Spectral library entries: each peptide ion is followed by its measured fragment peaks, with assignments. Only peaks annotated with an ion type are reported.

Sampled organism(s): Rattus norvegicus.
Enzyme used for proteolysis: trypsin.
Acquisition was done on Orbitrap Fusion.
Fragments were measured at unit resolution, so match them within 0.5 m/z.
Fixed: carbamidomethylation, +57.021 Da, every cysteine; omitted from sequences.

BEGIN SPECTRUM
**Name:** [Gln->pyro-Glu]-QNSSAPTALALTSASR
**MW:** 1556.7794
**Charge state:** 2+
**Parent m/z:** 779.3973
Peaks
[1088.54,43] (y11+i)
[1087.55,100] (y11)
[1069.52,7] (y11-H2O)
[990.46,6] (y10)
[889.39,14] (y9)
[819.23,8] (y8+i)
[818.34,13] (y8)
[705.26,28] (y7)
[634.35,16] (y6)
[521.17,7] (y5)
[470.98,6] (b5)
[452.95,12] (b5-H2O)
[420.27,14] (y4)
[382.13,30] (b4-H2O)
[333.09,28] (y3)
[313.14,11] (b3)
[296.17,6] (b3-NH3)
[226.06,18] (b2)
[175.28,7] (y1)
END SPECTRUM
How sure: 0.99

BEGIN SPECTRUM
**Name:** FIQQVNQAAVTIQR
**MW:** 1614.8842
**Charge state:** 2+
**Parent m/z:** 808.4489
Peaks
[1227.77,25] (y11)
[1099.72,38] (y10)
[1001.51,20] (y9+i)
[1000.57,100] (y9)
[886.54,17] (y8)
[869.48,30] (y8-NH3)
[730.25,23] (b6)
[687.34,42] (y6)
[616.39,26] (b5 or y5)
[550.56,17] (y10²⁺)
[517.32,65] (y4 or b4)
[389.15,31] (b3)
[261.07,31] (b2)
[233.25,75] (a2)
[175.10,47] (y1)
END SPECTRUM
How sure: 0.99